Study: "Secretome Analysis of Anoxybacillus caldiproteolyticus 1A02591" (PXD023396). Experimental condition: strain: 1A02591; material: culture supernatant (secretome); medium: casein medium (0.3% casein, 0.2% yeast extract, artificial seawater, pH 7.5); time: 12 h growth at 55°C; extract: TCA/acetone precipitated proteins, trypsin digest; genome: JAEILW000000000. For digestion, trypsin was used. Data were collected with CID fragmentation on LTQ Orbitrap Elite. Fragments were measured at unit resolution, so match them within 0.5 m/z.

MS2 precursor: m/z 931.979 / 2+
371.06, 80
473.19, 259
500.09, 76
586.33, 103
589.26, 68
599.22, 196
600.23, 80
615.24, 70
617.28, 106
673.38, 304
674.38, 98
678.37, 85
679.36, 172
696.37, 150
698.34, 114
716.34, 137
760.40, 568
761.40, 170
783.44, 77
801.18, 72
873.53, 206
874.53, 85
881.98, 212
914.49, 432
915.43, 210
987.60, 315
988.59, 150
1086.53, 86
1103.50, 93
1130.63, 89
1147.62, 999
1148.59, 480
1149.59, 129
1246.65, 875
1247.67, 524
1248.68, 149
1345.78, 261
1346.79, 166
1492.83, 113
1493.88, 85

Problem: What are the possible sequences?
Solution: TPGDFVVC(cam)NLSSINLAR, very high

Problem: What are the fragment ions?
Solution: 473.19: y4+, 586.33: y5+, 673.38: y6+, 760.40: y7+, 873.53: y8+, 987.60: y9+, 1147.62: y10+, 1246.65: y11+, 1345.78: y12+, 1492.83: y13+, 371.06: b4+, 617.28: b6+, 716.34: b7+, 1103.50: b10+, 1130.63: y10-NH3+, 500.09: b5-H2O+, 599.22: b6-H2O+, 698.34: b7-H2O+, 1086.53: b10-NH3+, 589.26: a6+, 674.38: y6+ isotope, 761.40: y7+ isotope, 874.53: y8+ isotope, 988.59: y9+ isotope, 1148.59: y10+ isotope, 1247.67: y11+ isotope, 1346.79: y12+ isotope, 1493.88: y13+ isotope

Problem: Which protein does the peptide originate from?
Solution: Ribonucleoside-diphosphate reductase (HNR31_001523, A0A7V9Z632), residues 482 to 498.